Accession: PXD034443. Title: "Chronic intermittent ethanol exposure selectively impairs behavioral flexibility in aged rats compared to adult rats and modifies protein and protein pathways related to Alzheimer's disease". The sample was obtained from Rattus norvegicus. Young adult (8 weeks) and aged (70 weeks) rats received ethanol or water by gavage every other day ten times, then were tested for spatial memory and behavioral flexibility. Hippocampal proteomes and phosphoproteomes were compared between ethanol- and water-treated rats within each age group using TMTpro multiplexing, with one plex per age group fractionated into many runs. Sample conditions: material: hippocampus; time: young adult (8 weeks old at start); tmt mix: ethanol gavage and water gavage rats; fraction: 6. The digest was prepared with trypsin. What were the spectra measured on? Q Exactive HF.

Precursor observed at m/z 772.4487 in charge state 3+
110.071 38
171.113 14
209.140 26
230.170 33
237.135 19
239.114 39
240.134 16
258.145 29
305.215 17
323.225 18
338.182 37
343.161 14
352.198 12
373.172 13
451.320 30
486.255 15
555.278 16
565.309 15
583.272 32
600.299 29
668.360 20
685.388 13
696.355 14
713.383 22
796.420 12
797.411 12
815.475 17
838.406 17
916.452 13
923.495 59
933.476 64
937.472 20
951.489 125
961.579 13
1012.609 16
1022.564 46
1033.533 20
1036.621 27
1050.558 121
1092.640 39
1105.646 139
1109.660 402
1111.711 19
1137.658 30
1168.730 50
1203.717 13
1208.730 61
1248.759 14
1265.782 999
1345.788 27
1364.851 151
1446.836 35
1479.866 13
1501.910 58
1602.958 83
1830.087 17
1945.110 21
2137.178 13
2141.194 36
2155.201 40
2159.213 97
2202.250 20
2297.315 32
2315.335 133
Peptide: IGSLDNITHVPGGGNK[TMTpro]K[TMTpro]
Estimated confidence: 99%
Alternative assignments: none found
Chemical formula: C89[13C]14H173N25[15N]4O30 | Monoisotopic mass: 2314.3254 Da | Precursor error: -0.5 ppm | Share of listed intensity explained: 68% | Backbone bonds with an ion: 13 of 16 | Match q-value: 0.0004 | Measured neutral mass: 2314.324 Da | Residues the ladder does not order: G13-K16
Peak labels:
  110.07 imm. H
  171.11 b2
  209.14 HV-CO internal
  237.14 HV internal
  239.11 TH internal
  240.13 b3-H2O
  258.15 b3
  305.22 cleaved tag
  338.18 THV internal
  343.16 LDN internal
  352.20 ITH internal
  373.17 GSLD internal
  451.32 y1
  486.26 b5
  565.31 b11-H2O^2+
  583.27 b6-NH3
  600.30 b6
  685.39 a7
  696.36 b7-NH3
  713.38 b7
  796.42 b8-H2O
  797.41 b8-NH3
  815.48 PGGGNK[TMTpro] internal
  923.50 a9
  933.48 b9-H2O
  951.49 b9
  1022.56 a10
  1033.53 b10-NH3
  1050.56 b10
  1111.71 y5
  1168.73 y6
  1248.76 y7-NH3
  1265.78 y7
  1364.85 y8
  1501.91 y9
  1602.96 y10
  1830.09 y12
  1945.11 y13
  2202.25 y16
  2315.34 parent